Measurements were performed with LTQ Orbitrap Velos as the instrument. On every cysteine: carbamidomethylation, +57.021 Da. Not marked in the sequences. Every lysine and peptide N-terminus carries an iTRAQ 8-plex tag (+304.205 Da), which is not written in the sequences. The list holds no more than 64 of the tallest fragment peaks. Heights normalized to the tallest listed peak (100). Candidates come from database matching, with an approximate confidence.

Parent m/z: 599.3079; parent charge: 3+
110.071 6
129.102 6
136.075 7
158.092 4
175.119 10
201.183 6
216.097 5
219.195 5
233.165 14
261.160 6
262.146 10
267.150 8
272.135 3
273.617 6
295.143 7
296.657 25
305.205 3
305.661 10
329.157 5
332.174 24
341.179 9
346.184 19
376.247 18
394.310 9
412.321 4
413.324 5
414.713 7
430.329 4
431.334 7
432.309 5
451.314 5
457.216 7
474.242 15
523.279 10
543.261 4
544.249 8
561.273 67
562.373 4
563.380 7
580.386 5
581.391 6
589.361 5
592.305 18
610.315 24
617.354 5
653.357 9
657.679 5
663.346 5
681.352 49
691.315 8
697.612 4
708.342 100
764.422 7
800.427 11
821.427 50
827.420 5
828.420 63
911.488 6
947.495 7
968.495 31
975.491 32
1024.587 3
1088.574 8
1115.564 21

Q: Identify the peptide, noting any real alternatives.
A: AM[+15.9949]SAFFLFSQGNR, very high

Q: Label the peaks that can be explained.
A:
- 158.092: y1-NH3
- 175.119: y1
- 216.097: int(SQ)
- 233.165: int(FL-CO)
- 261.160: int(FL)
- 267.150: int(FF-CO)
- 272.135: y2-NH3
- 295.143: int(FF)
- 329.157: y3-NH3
- 346.184: y3
- 376.247: b1
- 457.216: y4-NH3
- 474.242: y4
- 523.279: b2
- 543.261: y5-H2O
- 544.249: y5-NH3
- 561.273: y5
- 592.305: b3-H2O
- 610.315: b3
- 617.354: b4-CH4SO
- 653.357: a4
- 663.346: b4-H2O
- 681.352: b4
- 691.315: y6-NH3
- 708.342: y6
- 764.422: b5-CH4SO
- 800.427: a5
- 821.427: y7
- 828.420: b5
- 911.488: b6-CH4SO
- 947.495: a6
- 968.495: y8
- 975.491: b6
- 1024.587: b7-CH4SO
- 1088.574: b7
- 1115.564: y9

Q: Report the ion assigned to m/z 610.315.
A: You are looking at b3 at m/z 610.315, which corresponds to the first 3 residues (AMS), charge 1+.

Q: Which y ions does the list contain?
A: y1, y3, y4, y5, y6, y7, y8 and y9.